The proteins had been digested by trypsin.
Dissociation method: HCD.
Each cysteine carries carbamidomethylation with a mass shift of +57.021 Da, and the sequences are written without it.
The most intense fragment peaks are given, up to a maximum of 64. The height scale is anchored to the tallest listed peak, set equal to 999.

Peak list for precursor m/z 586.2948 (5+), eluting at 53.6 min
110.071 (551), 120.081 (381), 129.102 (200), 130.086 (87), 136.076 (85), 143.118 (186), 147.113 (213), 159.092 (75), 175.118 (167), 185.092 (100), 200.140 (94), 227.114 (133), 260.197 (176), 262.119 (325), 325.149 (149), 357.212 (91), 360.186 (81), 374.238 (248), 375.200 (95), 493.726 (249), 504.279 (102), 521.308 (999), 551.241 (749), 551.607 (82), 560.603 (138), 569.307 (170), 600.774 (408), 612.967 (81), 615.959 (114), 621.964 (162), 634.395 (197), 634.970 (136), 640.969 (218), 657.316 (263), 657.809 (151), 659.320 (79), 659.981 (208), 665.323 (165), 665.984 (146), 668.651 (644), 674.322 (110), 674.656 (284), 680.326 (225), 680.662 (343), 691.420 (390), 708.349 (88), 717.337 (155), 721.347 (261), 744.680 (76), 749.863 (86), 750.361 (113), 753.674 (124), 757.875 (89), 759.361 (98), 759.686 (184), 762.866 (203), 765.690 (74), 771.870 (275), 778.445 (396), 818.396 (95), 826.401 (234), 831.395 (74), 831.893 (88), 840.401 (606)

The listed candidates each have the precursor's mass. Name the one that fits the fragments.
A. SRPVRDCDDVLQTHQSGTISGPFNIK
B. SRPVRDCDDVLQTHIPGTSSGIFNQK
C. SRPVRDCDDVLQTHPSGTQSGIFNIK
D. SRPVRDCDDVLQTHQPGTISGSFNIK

C
Matched b and y ion counts: 12 for A, 9 for B, 20 for C and 12 for D.

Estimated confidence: near certain
Peak assignments: y1 +K at 147.113, y2 +I at 260.197, y3 +N at 374.238, y4 +F at 521.308, y5 +I at 634.395, y6 +G at 691.420, y7 +S at 778.445, y9²⁺ +TQ at 504.279, b8²⁺ at 493.726, b9²⁺ +D at 551.241, b10²⁺ +V at 600.774, b11²⁺ +L at 657.316, b12²⁺ +Q at 721.347, b13²⁺ +T at 771.870, b14²⁺ +H at 840.401, b14³⁺ at 560.603, b16³⁺ +PS at 621.964, b17³⁺ +G at 640.969, b18³⁺ +T at 674.656, b19³⁺ +Q at 717.337, y1-H2O at 129.102, y1-NH3 at 130.086, y3-NH3 at 357.212, b2-NH3 at 227.114, b13-H2O²⁺ at 762.866, b14-H2O²⁺ at 831.395, b14-NH3²⁺ at 831.893, internal PS at 185.092, internal FN at 262.119, internal IFN at 375.200, immonium H at 110.071, immonium F at 120.081